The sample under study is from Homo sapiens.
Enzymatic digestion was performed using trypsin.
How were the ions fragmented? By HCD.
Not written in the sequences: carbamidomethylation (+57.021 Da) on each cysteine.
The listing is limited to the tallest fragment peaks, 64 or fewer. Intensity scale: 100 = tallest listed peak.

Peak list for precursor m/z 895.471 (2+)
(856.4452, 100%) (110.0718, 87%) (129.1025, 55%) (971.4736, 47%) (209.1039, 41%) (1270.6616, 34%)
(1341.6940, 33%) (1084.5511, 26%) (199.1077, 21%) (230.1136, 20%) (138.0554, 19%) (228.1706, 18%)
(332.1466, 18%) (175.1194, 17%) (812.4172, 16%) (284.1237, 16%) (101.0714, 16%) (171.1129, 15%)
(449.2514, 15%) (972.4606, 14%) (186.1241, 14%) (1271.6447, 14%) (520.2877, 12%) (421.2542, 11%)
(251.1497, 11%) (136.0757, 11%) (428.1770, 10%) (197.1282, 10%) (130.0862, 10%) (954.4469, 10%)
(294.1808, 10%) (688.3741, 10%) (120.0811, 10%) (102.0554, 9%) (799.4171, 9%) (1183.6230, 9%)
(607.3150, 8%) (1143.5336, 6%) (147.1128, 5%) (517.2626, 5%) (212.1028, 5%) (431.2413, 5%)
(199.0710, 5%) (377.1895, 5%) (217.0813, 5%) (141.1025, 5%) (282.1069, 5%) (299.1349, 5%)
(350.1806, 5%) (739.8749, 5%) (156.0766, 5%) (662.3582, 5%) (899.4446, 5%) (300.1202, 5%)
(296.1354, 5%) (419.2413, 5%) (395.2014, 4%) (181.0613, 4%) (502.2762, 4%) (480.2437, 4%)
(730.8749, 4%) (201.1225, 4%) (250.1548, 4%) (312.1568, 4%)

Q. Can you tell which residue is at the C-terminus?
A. Arginine (R).

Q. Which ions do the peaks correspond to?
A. 110.0718 = Imm-H, 171.1129 = a2, 175.1194 = y1, 199.1077 = b2, 209.1039 = internal HA, 251.1497 = internal LH, 294.1808 = b3-H2O, 296.1354 = internal HAS, 395.2014 = internal HASV, 419.2413 = internal PLHA, 421.2542 = a4, 431.2413 = b4-H2O, 449.2514 = b4, 502.2762 = b5-H2O, 520.2877 = b5, 607.3150 = b6, 662.3582 = y5, 688.3741 = b7-H2O, 730.8749 = y13-H2O++, 739.8749 = y13++, 799.4171 = y6, 856.4452 = y7, 954.4469 = y8-NH3, 971.4736 = y8, 1084.5511 = y9, 1183.6230 = y10, 1270.6616 = y11, 1341.6940 = y12

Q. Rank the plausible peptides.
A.
1) TPLHASVIN(deam)GHTLCLR (high, 99%)

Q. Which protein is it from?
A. Serine/threonine-protein phosphatase 6 regulatory ankyrin repeat subunit B (ANKRD44, Q8N8A2), residues 636 to 651.

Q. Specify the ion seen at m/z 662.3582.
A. The signal at m/z 662.3582 is annotated y5: the last 5 residues (TLCLR), charge 1+.

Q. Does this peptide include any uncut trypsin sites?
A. There are none.